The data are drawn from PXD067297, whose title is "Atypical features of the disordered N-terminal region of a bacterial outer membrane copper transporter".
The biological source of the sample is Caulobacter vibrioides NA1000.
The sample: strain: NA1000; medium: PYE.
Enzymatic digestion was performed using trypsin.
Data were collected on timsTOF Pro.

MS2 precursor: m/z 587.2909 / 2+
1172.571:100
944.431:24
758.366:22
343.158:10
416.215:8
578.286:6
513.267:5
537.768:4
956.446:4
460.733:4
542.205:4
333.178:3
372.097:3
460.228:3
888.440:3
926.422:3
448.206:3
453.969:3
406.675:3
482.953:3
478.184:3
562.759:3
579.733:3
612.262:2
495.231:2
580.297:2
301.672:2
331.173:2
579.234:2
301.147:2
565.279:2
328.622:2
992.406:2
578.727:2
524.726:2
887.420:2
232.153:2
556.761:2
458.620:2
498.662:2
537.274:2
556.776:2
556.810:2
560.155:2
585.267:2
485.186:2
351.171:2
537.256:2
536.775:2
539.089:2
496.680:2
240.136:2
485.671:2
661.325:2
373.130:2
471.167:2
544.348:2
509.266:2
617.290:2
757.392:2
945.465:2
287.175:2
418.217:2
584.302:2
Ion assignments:
* 333.178 = y3 +DAK
* 448.206 = y4 +N[+0.9840]
* 661.325 = y7 +AAA
* 758.366 = y8 +P
* 887.420 = y9 +E
* 944.431 = y10 +G
* 536.775 = y11²⁺ +K
* 287.175 = b3 +TKG
* 416.215 = b4 +E
* 513.267 = b5 +P
* 584.302 = b6 +A
* 956.446 = b10
* 926.422 = y10-H2O
* 578.286 = p-H2O²⁺
* 240.136 = internal PAA
* 537.274 = y11²⁺ isotope
Proposed peptide: TKGEPAAAN[+0.9840]DAK (confidence 98%)
Formula: C48H80N14O20
Calculated mass: 1172.5673 Da
Bond coverage: 9 of 11
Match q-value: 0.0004
Protein: Sec translocon accessory complex subunit YajC (CCNA_02071, A0A0H3CB17)
Location: 91-102
Taxon: Caulobacter vibrioides